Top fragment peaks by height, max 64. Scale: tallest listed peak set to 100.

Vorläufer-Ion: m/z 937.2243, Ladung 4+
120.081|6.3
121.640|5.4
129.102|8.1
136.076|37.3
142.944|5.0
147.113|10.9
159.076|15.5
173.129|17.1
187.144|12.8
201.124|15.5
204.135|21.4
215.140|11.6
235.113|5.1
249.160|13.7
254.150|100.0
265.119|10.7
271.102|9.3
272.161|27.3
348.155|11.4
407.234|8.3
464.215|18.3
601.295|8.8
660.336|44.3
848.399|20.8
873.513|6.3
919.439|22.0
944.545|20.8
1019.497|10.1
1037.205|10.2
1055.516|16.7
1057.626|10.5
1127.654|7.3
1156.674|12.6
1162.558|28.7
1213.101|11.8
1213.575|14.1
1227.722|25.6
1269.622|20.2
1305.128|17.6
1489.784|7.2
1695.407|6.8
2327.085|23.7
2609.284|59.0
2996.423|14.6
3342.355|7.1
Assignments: y1-H2O 129.102 | Imm-Y 136.076 | y1 147.113 | b2 159.076 | int SI-CO 173.129 | int TI-CO 187.144 | int SI 201.124 | y2 204.135 | int TI 215.140 | b3-H2O 254.150 | int YT 265.119 | b3 272.161 | y4 464.215 | y6 660.336 | y8 848.399 | y9 919.439 | y12 1162.558 | y25²⁺ 1213.101 | y26²⁺ 1269.622 | y27²⁺ 1305.128 | y27 2609.284 | y31 2996.423
First choice: ASIYTTISNSVAIVTDGTAILGLGNIGSVAGMPVMEGK + a calcium ion in place of two protons (+37.947 Da) (site open) (prob. 0.40)
Measured neutral mass: 3744.868 Da

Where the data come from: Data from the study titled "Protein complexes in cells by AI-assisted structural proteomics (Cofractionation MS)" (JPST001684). Sample: Bacillus subtilis subsp. subtilis str. 168. Sample conditions: strain: 168. Proteins were cut into peptides with trypsin. These spectra were measured on Q Exactive.